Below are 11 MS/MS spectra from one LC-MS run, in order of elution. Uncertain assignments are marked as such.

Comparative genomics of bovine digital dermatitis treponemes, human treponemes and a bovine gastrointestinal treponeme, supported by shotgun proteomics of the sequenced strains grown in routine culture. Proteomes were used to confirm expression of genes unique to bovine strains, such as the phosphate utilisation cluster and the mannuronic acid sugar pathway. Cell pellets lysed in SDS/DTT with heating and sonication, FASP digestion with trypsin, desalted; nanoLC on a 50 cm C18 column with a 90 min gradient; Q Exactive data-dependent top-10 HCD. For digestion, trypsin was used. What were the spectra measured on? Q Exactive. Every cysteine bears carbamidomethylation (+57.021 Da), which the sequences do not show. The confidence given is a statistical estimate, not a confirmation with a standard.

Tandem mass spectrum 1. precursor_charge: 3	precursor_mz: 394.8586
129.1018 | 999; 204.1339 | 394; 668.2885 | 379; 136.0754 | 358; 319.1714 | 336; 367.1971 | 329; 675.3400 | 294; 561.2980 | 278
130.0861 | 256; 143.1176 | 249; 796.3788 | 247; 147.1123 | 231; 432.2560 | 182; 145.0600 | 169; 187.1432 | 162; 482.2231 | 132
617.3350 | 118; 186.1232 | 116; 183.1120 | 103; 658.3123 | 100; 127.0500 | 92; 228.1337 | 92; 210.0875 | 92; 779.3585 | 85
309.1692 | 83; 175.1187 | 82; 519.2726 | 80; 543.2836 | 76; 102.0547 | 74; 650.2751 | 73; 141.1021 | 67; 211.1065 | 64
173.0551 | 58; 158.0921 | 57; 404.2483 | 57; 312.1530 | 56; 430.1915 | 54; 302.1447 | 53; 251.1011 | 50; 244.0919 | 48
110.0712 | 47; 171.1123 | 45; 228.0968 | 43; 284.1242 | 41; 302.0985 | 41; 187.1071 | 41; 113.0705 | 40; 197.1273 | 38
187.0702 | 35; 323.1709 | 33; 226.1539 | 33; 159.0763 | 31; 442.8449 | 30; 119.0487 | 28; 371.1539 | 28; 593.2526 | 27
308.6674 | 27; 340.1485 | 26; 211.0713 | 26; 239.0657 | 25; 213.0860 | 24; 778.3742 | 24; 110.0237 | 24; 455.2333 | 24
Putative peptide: DGTLKGEDYGK, probability 0.99
Peak annotations:
- imm. E, 102.05
- y1-H2O, 129.10
- y1-NH3, 130.09
- imm. Y, 136.08
- a2, 145.06
- y1, 147.11
- b2, 173.06
- y2-H2O, 186.12
- y2-NH3, 187.11
- y2, 204.13
- internal-GED, 302.10
- y3, 367.20
- internal-KGED, 430.19
- y8++, 455.23
- y4, 482.22
- y5-H2O, 593.25
- y6-H2O, 650.28
- y6, 668.29
- y7-H2O, 778.37
- y7-NH3, 779.36
- y7, 796.38
Apparently also in the isolation window: INEISGR (2+), giving y1 175.12, b2 228.13, y3 319.17, y4 432.26, y5 561.30, y6 675.34

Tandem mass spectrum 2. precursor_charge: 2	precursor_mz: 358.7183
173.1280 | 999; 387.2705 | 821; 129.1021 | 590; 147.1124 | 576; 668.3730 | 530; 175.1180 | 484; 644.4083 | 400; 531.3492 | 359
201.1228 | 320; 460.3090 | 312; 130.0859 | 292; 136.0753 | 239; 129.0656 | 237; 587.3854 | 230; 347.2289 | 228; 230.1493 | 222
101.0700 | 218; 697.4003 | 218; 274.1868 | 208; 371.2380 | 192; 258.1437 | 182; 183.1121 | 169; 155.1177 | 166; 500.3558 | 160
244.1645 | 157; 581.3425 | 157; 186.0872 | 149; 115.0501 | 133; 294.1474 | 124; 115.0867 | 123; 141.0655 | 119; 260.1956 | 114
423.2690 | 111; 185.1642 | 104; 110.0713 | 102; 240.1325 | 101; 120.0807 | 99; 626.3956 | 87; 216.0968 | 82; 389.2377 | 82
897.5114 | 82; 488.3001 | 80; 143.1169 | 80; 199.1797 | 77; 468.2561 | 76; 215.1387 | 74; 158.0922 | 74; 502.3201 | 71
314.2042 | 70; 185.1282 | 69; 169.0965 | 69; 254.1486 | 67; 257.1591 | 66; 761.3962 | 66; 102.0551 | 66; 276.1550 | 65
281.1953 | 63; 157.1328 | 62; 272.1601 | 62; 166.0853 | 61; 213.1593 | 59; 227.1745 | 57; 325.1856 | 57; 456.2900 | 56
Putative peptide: GGAALSLK, probability 0.75 / GQALSIK, probability 0.25
More than one peptide fits the precursor and some of the fragments.
Peak annotations under the best match:
- b2, 115.05
- y1-H2O, 129.10
- y1-NH3, 130.09
- y1, 147.11
- a3, 158.09
- b3, 186.09
- y2, 260.20
- y3, 347.23
- y4, 460.31
- y5, 531.35
Apparently also in the isolation window: AGSILVR (2+), giving b2 129.07, y1 175.12, b3 216.10, y2 274.19, y3 387.27, y4 500.36, y5 587.39, y6 644.41

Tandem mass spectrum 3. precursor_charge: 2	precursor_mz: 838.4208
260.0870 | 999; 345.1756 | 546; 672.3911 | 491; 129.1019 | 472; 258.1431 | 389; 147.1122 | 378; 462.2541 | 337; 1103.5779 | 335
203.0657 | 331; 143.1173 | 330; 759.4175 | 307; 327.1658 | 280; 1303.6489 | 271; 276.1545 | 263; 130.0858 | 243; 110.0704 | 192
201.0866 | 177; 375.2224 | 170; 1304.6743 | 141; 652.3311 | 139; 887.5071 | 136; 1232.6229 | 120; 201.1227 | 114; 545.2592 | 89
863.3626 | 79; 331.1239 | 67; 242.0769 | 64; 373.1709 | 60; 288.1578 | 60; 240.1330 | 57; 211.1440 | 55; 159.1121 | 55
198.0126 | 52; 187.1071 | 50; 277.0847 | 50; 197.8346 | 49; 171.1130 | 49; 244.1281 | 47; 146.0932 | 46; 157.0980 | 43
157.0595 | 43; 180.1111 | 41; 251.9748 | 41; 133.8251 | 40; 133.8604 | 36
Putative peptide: SDGIAETDKSPISVEK, probability 0.99
Peak annotations:
- y1-H2O, 129.10
- y1-NH3, 130.09
- internal-GI-CO, 143.12
- y1, 147.11
- internal-SV-CO, 159.11
- internal-GI, 171.11
- internal-SV, 187.11
- internal-AE, 201.09
- internal-IS, 201.12
- b2, 203.07
- internal-PI, 211.14
- b3-H2O, 242.08
- internal-DK, 244.13
- y2-H2O, 258.14
- b3, 260.09
- y2, 276.15
- a4, 345.18
- b4, 373.17
- y3, 375.22
- y4, 462.25
- y12++, 652.33
- y6, 672.39
- y7, 759.42
- y8, 887.51
- y11, 1232.62

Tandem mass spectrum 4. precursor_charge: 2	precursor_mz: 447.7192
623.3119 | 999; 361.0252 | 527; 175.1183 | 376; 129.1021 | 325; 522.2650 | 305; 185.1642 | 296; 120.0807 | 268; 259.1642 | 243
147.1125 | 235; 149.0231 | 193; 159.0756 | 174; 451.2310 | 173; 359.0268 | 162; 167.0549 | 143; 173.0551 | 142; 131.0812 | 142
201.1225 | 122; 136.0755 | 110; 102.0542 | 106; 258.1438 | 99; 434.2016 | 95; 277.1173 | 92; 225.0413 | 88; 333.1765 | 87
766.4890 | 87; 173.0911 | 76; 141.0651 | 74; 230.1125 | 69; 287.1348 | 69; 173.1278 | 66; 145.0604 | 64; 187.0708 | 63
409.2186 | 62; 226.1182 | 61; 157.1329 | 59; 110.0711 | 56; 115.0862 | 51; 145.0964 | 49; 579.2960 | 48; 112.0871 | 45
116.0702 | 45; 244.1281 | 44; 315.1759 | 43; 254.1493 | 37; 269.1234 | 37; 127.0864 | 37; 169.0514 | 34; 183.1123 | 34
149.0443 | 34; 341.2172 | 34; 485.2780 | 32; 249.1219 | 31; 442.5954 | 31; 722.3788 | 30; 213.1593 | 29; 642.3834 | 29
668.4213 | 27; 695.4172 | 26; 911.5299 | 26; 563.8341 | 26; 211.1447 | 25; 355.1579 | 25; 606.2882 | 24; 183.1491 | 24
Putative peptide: DGVTAFER, probability 0.99
Peak annotations:
- imm. E, 102.05
- imm. R-NH3, 112.09
- imm. F, 120.08
- a2, 145.06
- b2, 173.06
- y1, 175.12
- a3, 244.13
- internal-GVT, 258.14
- y2-NH3, 287.13
- b4-H2O, 355.16
- y3-NH3, 434.20
- y3, 451.23
- y4, 522.27
- y5-NH3, 606.29
- y5, 623.31
- y6, 722.38

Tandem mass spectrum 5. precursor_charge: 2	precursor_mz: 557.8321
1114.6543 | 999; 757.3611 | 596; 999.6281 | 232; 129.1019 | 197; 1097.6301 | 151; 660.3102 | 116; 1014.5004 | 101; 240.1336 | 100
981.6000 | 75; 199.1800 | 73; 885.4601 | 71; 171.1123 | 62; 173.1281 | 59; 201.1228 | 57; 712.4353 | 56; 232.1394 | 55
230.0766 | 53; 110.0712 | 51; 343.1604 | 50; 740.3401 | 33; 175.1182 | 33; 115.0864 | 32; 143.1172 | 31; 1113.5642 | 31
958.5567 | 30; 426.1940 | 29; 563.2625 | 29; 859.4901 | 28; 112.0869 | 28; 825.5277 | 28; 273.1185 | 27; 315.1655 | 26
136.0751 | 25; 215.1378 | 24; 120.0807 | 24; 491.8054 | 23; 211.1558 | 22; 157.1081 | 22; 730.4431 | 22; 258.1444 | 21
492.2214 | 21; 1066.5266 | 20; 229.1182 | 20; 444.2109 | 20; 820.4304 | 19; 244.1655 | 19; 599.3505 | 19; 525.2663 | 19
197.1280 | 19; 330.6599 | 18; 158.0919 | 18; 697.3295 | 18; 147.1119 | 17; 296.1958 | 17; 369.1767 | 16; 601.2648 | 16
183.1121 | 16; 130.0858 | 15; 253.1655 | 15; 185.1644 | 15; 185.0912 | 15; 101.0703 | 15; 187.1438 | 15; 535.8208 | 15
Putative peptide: RVEITILRD, probability 0.90
Peak annotations:
- imm. R-NH3, 112.09
- y2-NH3, 273.12
- b5, 599.35
- b6, 712.44
- y6, 730.44
- b7, 825.53
- y7, 859.49
- y8, 958.56
- prec, 1114.65
Apparently also in the isolation window: LGGDLTVEKPPAMEGR (3+), giving b2 171.11, y1 175.12, y2 232.14, b4 343.16, y4 492.22, y5 563.26, y6 660.31, y7 757.36, y8 885.46, y9 1014.50

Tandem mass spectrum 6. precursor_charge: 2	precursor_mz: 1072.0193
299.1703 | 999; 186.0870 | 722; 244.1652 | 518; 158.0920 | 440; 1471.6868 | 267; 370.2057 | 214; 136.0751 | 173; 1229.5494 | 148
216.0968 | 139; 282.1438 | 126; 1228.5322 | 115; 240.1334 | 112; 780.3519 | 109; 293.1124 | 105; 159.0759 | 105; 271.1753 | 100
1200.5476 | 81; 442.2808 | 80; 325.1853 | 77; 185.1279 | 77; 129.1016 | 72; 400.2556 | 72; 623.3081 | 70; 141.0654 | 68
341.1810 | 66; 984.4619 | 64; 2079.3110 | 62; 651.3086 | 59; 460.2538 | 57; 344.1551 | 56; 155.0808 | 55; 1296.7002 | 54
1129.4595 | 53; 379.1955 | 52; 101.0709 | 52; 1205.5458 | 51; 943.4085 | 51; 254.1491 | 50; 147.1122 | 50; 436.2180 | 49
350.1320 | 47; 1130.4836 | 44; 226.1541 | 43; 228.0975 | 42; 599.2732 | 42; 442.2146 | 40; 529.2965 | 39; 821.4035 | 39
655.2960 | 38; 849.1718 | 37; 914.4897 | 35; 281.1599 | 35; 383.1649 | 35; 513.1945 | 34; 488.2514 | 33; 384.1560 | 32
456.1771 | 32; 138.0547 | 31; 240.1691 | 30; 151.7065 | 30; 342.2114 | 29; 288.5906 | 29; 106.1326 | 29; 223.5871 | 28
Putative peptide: NAIASSQPGIGYYEYEGVPK, probability 0.99
Peak annotations:
- imm. Q, 101.07
- y1-H2O, 129.10
- imm. Y, 136.08
- internal-AS-H2O, 141.07
- y1, 147.11
- internal-PG, 155.08
- a2, 158.09
- internal-AS, 159.08
- internal-AI, 185.13
- b2, 186.09
- internal-SQ, 216.10
- y2-H2O, 226.15
- y2, 244.17
- internal-GVP, 254.15
- a3, 271.18
- b3-H2O, 281.16
- b3-NH3, 282.14
- internal-YE, 293.11
- b3, 299.17
- internal-PGIG, 325.19
- a4, 342.21
- internal-YEG, 350.13
- b4, 370.21
- internal-GYY, 384.16
- y4, 400.26
- internal-YYE, 456.18
- internal-PGIGY, 488.25
- internal-GYYE, 513.19
- y5, 529.30
- internal-PGIGYY, 651.31
- b7-NH3, 655.30
- y7, 821.40
- y8, 984.46

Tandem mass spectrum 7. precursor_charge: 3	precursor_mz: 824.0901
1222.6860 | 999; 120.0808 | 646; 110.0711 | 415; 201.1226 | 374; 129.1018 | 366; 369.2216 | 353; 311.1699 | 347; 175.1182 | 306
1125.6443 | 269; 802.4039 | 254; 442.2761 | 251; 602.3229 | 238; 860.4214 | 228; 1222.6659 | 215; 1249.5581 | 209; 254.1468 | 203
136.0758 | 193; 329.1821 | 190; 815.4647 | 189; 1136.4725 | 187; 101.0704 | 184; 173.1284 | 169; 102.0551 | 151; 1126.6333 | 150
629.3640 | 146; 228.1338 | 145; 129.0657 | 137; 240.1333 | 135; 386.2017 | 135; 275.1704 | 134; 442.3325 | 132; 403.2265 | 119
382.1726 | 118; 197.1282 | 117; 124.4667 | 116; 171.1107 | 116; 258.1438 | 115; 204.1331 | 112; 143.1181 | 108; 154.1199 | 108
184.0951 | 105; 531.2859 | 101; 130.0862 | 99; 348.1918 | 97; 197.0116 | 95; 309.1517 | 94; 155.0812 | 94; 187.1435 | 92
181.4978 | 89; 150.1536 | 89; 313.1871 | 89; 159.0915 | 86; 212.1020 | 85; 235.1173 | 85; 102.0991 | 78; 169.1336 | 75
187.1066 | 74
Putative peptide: AGLSLFALTDHDTVAGVAEAQQAGK, probability 0.90
Peak annotations:
- a2, 101.07
- imm. E, 102.06
- imm. H, 110.07
- imm. F, 120.08
- b2, 129.07
- y1-H2O, 129.10
- y1-NH3, 130.09
- y2-NH3, 187.11
- y2, 204.13
- internal-VAG, 228.13
- y3-NH3, 258.14
- y3, 275.17
- b4-H2O, 311.17
- b4, 329.18
- internal-SLF, 348.19
- y4-NH3, 386.20
- y4, 403.23
- y5, 531.29
- y6, 602.32
- y8, 802.40

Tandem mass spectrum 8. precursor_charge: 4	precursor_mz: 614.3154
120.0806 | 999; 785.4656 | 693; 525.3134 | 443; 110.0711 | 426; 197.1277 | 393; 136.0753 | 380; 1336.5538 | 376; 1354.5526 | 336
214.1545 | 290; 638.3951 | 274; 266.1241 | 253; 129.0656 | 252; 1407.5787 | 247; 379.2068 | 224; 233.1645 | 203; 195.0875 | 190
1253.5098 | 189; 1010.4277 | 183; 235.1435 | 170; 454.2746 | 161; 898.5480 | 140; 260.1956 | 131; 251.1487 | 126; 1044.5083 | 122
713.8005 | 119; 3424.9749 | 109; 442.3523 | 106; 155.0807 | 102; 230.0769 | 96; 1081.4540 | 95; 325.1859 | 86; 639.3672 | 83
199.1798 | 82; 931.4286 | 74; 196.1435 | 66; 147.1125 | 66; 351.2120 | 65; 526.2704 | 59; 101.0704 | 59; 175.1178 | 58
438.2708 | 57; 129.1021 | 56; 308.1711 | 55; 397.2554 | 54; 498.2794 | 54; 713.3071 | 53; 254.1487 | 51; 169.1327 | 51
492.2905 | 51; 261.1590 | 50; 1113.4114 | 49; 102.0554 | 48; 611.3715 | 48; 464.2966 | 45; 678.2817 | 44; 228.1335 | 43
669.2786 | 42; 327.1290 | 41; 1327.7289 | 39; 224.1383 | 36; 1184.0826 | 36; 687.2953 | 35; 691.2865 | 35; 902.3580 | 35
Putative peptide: QINDSFGHEAGDTALIFIAGHLK, probability 0.90
Peak annotations:
- a1, 101.07
- imm. E, 102.06
- imm. H, 110.07
- imm. F, 120.08
- internal-AG, 129.07
- y1-H2O, 129.10
- y1, 147.11
- internal-GH, 195.09
- a2, 214.15
- b2-H2O, 224.14
- internal-IN, 228.13
- internal-ND, 230.08
- internal-IF-CO, 233.16
- internal-HL, 251.15
- y2, 260.20
- internal-IF, 261.16
- internal-AGH, 266.12
- internal-GHL, 308.17
- internal-IAGH, 379.21
- y3, 397.26
- y4, 454.27
- y5, 525.31
- y6, 638.40
- b13-NH3++, 678.28
- b14-H2O++, 713.31
- b14-NH3++, 713.80
- y7, 785.47
- y8, 898.55
- b9-H2O, 1010.43
- b12-H2O, 1253.51
- b13-H2O, 1354.55

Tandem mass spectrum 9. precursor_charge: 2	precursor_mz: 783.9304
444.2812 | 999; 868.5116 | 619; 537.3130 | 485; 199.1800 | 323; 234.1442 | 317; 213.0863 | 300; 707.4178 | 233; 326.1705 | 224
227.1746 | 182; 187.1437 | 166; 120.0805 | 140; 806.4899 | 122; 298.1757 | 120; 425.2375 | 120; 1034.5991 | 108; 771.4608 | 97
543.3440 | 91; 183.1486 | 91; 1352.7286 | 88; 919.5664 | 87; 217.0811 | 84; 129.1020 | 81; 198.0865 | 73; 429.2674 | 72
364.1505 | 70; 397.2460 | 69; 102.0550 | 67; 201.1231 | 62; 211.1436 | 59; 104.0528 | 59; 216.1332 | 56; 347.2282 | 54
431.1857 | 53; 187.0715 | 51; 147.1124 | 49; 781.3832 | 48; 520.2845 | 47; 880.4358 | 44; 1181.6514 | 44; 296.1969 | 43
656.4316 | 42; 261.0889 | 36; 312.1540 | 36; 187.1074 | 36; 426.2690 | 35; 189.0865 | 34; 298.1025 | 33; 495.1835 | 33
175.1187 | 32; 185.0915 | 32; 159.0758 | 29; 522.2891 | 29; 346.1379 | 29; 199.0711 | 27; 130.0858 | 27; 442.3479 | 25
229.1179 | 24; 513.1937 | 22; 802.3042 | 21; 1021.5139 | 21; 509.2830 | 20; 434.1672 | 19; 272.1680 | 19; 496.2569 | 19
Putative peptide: TLGNFDLVGIPPAPR, probability 0.90
Peak annotations:
- imm. F, 120.08
- y1, 175.12
- a2, 187.14
- y2, 272.17
- internal-GNFD, 434.17
- y10-NH3++, 509.28
- y5-NH3, 520.28
- y5, 537.31
- y7, 707.42
- y8, 806.49
- y9, 919.57
- y10, 1034.60
- y11, 1181.65
- y13, 1352.73
Apparently also in the isolation window: LLSEFSAMEGENTAPDIVPLSK (3+), giving y1 147.11, b2 227.17, y2 234.14, y3 347.23, y4 444.28, y6 656.43, y7 771.46, y8 868.51

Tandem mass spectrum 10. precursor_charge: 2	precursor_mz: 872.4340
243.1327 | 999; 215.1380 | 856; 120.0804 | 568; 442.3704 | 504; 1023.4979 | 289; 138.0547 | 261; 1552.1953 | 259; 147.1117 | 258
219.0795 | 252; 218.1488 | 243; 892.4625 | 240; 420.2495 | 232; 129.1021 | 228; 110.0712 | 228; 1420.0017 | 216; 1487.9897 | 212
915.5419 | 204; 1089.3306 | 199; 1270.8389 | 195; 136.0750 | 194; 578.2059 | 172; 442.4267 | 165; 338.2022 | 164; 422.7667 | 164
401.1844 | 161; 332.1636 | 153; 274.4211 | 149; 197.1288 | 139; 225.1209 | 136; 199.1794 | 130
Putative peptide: ELIAM(ox)FMSTVNATTAK, probability 0.85 / ELIAMFM(ox)STVNATTAK, probability 0.05
Too few site-determining ions to place the modification firmly.
Peak annotations under the best match:
- imm. F, 120.08
- y1-H2O, 129.10
- y1, 147.11
- a2, 215.14
- y2, 218.15
- internal-AM(ox), 219.08
- b2-H2O, 225.12
- b2, 243.13
- internal-IAM(ox), 332.16
- b3-H2O, 338.20
- y4, 420.25
- y9, 892.46
- y10, 1023.50

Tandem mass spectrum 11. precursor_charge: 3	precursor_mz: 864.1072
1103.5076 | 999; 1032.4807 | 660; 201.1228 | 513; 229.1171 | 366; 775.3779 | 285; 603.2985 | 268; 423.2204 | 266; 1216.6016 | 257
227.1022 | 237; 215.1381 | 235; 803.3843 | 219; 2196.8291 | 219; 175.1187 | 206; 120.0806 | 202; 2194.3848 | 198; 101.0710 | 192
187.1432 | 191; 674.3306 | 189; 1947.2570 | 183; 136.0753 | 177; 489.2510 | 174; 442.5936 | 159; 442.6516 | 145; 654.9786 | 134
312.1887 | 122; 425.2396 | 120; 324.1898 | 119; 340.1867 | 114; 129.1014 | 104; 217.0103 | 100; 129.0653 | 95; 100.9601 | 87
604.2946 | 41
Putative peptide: EVLTSQYPEITILAEQTANWQR, probability 0.90
Peak annotations:
- imm. Q, 101.07
- imm. Y, 136.08
- y1, 175.12
- internal-LT-CO, 187.14
- a2, 201.12
- internal-LT, 215.14
- internal-PE, 227.10
- b2, 229.12
- b3-H2O, 324.19
- internal-PEI, 340.19
- b4-H2O, 425.24
- y3, 489.25
- y4, 603.30
- y5, 674.33
- y6, 775.38
- b7-H2O, 803.38
- y8, 1032.48
- y9, 1103.51
- y10, 1216.60